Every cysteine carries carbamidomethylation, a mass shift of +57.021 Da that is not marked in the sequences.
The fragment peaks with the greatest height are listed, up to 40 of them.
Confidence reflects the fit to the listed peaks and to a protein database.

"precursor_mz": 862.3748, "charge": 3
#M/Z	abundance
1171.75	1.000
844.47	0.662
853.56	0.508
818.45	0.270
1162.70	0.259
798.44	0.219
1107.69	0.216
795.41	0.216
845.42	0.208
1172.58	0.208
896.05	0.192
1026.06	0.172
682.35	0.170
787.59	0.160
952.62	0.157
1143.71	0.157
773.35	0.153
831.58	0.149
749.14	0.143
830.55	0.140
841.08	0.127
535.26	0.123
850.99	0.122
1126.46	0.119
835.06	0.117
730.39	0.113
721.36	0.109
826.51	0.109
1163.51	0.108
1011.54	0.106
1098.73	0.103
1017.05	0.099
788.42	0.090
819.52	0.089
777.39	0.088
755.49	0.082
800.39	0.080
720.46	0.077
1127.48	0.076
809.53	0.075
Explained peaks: {"y_4": 535.26, "y_5": 682.35, "y_6": 795.41, "y_8": 1011.54, "y_9": 1126.46, "y_15(2+)": 844.47, "y_20(2+)": 1143.71, "b_16(2+)": 831.58, "b_17(2+)": 896.05, "b_18(2+)": 952.62, "b_19(2+)": 1026.06, "b_20(2+)": 1107.69, "b_21(2+)": 1171.75, "y_6-H2O": 777.39, "y_12-H2O(2+)": 720.46, "b_19-H2O(2+)": 1017.05, "b_14(2+) or y_19(3+)": 730.39, "y_9+i": 1127.48}
Match: GLEPEHSFSGSDSEDSELM[Oxidation]YQPK - 90%
Formula: C109H161N27O44S
Calculated monoisotopic mass: 2584.0911 Da
Precursor mass error: +4.4 ppm
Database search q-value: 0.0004
Stretches of unproven order: G1-E3, P4-F8, S9-E14, P22-K23

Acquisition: Conditions of this sample: run type: standard; material: synthetic tryptic peptide pool. The mass spectrometer used was Orbitrap Fusion ETD, with CID as the fragmentation method. Fragments were measured at unit resolution, so match them within 0.5 m/z. The peptides are synthetic standards.